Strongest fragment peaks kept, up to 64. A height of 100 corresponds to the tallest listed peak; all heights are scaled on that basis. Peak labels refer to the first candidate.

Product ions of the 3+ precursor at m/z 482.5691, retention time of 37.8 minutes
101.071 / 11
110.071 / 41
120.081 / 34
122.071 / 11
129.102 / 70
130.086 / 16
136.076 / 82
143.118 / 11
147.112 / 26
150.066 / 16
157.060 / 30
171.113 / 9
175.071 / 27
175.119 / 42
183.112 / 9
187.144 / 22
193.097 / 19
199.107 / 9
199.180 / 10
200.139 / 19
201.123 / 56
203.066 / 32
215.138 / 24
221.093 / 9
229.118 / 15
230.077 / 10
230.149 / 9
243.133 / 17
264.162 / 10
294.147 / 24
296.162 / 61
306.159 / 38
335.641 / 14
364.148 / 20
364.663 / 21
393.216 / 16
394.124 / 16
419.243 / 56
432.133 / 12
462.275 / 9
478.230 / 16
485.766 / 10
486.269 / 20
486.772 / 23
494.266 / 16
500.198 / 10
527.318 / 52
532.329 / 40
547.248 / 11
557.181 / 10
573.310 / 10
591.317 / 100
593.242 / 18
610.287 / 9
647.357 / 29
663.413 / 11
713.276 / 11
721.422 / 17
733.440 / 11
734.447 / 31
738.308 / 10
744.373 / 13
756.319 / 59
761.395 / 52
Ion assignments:
147.112 → y1 +K
294.147 → y2 +M(+15.99)
393.216 → y3 +V
494.266 → y4 +T
591.317 → y5 +P
296.162 → y5++
200.139 → b2 +AK
478.230 → b4 +YD
756.319 → b6 +DY
129.102 → y1-H2O
130.086 → y1-NH3
230.149 → y2-CH4SO
527.318 → y5-CH4SO
573.310 → y5-H2O
264.162 → y5-CH4SO++
183.112 → b2-NH3
738.308 → b6-H2O
394.124 → internal YDD
136.076 → Imm-Y
Best candidate: AKYDDYVPTVM(+15.99)K
Confidence: high, 99%
Mods: oxidation on M11; Elemental formula: C65H100N14O21S; Theoretical neutral mass: 1444.6908 Da; Precursor error: -3.7 ppm; Explained intensity: 39%; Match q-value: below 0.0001; Neutral mass: 1444.685 Da; Residues the ladder does not order: A1-K2, Y3-D4, D5-Y6

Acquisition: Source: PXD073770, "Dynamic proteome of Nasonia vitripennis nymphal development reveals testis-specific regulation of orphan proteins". Organism of origin: Nasonia vitripennis. Protease: trypsin. Spectrometer: Q Exactive HF.